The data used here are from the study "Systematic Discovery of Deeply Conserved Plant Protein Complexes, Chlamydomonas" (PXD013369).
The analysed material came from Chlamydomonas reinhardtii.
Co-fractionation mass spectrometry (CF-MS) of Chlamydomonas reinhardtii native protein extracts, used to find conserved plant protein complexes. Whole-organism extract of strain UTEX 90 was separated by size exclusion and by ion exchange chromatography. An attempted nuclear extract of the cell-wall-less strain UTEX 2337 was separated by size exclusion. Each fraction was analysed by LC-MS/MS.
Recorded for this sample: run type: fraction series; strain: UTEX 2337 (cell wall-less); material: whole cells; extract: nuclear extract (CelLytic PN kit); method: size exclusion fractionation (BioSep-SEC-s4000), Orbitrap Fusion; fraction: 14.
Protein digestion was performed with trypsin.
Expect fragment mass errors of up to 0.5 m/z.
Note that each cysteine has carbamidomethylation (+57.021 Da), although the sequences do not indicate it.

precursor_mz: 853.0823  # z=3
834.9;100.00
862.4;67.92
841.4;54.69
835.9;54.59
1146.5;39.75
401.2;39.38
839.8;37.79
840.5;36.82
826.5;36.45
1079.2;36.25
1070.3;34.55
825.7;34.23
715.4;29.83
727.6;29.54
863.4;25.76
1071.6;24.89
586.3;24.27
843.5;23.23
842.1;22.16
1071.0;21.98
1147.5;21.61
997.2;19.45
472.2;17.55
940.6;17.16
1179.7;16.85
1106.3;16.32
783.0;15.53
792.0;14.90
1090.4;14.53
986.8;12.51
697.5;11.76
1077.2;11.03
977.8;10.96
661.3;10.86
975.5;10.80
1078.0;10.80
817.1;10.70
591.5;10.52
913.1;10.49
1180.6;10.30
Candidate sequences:
- QAM(+15.99)AFLYDKDLVGNLFENAPER (prob. 99%)
Calculated mass: 2556.2319 Da; Cleavages seen: 12 of 21; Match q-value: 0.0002; Source protein: Large ribosomal subunit protein bL17c (CHLRE_02g108850v5, A8I3M4); Protein's organism: Chlamydomonas reinhardtii; Order taken from the database: Q1-A2, A4-F5, D8-V12, G13-N14, P20-R22
Explained peaks:
834.9;100.00 unknown
862.4;67.92 y7
841.4;54.69 b7
835.9;54.59 unknown
1146.5;39.75 y10
401.2;39.38 y3
839.8;37.79 unknown
840.5;36.82 unknown
826.5;36.45 unknown
1079.2;36.25 b19 2+
1070.3;34.55 y18 2+ or b19-H2O 2+
825.7;34.23 unknown
715.4;29.83 y6
727.6;29.54 unknown
863.4;25.76 y7 iso1
1071.6;24.89 unknown
586.3;24.27 y5
843.5;23.23 unknown
842.1;22.16 unknown
1071.0;21.98 unknown
1147.5;21.61 y10 iso1
997.2;19.45 y17 2+
472.2;17.55 y4
940.6;17.16 y16 2+
1179.7;16.85 y20 2+
1106.3;16.32 y19 2+
783.0;15.53 b14-H2O 2+
792.0;14.90 b14 2+
1090.4;14.53 unknown
986.8;12.51 b17 2+
697.5;11.76 b12-H2O 2+
1077.2;11.03 unknown
977.8;10.96 unknown
661.3;10.86 b6-NH3
975.5;10.80 y8
1078.0;10.80 unknown
817.1;10.70 unknown
591.5;10.52 unknown
913.1;10.49 b16-H2O 2+
1180.6;10.30 unknown